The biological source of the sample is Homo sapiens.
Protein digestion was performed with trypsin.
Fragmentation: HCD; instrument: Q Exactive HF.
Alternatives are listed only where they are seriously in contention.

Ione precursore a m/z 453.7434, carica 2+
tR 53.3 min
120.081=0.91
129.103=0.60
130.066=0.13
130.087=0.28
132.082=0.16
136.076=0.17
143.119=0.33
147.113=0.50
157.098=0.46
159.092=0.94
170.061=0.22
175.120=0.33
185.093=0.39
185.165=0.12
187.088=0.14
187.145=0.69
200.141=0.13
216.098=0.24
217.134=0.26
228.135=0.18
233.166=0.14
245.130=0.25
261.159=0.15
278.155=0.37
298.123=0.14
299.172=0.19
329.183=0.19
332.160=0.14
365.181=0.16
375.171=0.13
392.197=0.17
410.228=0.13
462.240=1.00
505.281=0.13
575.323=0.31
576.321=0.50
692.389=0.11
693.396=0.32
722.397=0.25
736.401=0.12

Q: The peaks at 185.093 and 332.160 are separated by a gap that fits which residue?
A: The residue mass of phenylalanine (F) is 147.068, which matches the gap of 147.067.

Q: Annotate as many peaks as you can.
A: 147.113 is y(1) +K, 278.155 is y(2) +M, 462.240 is y(4) +PS, 575.323 is y(5) +L, 722.397 is y(6) +F, 410.228 is y(7)(2+) +P, 185.093 is b(2) +SP, 332.160 is b(3) +F, 129.103 is y(1)-18, 130.087 is y(1)-17, 157.098 is a(2), 217.134 is internal PF-28, 233.166 is internal FL-28, 245.130 is internal PF, 261.159 is internal FL, 120.081 is immonium F

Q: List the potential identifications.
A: SPFLPSMK - near certain, 99%

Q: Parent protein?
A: AT-rich interactive domain-containing protein 1B (ARID1B, Q8NFD5), residues 1642 to 1649.

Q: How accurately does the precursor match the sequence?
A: Calculation gives m/z 453.7413, hence an error of +4.6 ppm.

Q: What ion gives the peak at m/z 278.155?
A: Assignment for m/z 278.155: y(2), i.e. the last 2 residues (MK), charge 1+.

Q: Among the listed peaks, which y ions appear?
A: y1, y2, y4, y5, y6 and y7.